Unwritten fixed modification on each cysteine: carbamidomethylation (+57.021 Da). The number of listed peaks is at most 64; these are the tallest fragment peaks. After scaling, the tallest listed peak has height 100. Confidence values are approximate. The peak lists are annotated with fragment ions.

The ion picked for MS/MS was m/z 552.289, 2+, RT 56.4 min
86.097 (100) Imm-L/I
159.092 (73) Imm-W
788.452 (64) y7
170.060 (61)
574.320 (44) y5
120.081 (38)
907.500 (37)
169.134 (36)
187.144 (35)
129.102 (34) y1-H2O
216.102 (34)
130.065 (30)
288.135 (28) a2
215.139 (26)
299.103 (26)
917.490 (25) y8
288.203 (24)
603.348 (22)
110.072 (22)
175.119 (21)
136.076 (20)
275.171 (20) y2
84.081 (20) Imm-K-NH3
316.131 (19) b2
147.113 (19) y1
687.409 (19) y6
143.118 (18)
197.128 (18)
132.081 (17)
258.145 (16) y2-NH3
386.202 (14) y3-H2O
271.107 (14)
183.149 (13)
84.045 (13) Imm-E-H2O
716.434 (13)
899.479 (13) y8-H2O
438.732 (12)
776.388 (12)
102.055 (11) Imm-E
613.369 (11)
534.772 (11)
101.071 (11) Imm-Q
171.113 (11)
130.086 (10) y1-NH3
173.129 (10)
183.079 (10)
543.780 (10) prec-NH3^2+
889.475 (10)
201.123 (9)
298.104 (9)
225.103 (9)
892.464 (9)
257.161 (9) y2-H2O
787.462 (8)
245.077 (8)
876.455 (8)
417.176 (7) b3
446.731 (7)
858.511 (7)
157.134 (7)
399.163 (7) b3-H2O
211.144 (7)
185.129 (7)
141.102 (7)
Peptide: WETIGLEQK
Confidence: confident, 99%
PTMs: none
Molecular formula: C50H78N12O16
Cleavages seen: 6 of 8
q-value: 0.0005
Protein: Isoleucine--tRNA ligase (ileS, A0A3G8M7B3)
Observed mass: 1102.563 Da
Stretches of unproven order: G5-E7

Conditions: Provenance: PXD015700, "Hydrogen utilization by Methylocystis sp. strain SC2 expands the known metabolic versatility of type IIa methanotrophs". Sample: Methylocystis hydrogenophila. The sample: strain: SC2; material: cells. The digest was prepared with trypsin. Data were collected on Q Exactive.